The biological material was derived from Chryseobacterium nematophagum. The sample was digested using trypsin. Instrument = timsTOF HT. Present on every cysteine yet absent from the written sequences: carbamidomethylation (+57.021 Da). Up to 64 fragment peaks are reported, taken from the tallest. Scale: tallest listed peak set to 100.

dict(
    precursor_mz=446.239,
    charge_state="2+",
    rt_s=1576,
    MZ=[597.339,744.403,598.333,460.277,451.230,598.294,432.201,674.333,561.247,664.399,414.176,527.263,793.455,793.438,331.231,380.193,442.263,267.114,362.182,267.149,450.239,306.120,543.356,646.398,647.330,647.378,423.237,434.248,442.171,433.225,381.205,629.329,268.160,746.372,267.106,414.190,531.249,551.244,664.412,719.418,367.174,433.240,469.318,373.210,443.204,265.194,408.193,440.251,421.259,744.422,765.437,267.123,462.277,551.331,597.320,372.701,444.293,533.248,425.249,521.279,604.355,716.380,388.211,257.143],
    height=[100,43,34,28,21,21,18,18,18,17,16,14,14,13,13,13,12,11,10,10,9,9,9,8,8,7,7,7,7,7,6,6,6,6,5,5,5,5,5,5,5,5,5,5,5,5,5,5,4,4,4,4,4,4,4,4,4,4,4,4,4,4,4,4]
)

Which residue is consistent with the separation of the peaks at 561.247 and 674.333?
Gap 113.086: leucine or isoleucine (L/I), residue mass 113.084.

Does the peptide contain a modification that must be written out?
No, nothing to report.

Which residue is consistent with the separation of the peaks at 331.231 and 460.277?
The gap equals 129.046 and corresponds to glutamate (E), which has a residue mass of 129.043.

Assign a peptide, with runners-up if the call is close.
FFHELAK
Est. probability: 0.95

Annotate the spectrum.
* 267.15 = a2
* 331.23 = y3
* 362.18 = internal-HEL-18
* 372.70 = y6^2+
* 380.19 = internal-HEL
* 414.18 = internal-FHE
* 414.19 = b3-18
* 432.20 = b3
* 442.26 = y4-18
* 451.23 = internal-HELA
* 460.28 = y4
* 527.26 = internal-FHEL
* 533.25 = a4
* 561.25 = b4
* 597.34 = y5
* 674.33 = b5
* 744.40 = y6

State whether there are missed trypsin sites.
Count: 0.

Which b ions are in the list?
b3, b4 and b5.

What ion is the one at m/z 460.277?
m/z 460.277 is due to y4, that is, the last 4 residues (ELAK), charge 1+.

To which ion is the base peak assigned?
The signal at m/z 597.339 is annotated y5: the last 5 residues (HELAK), charge 1+.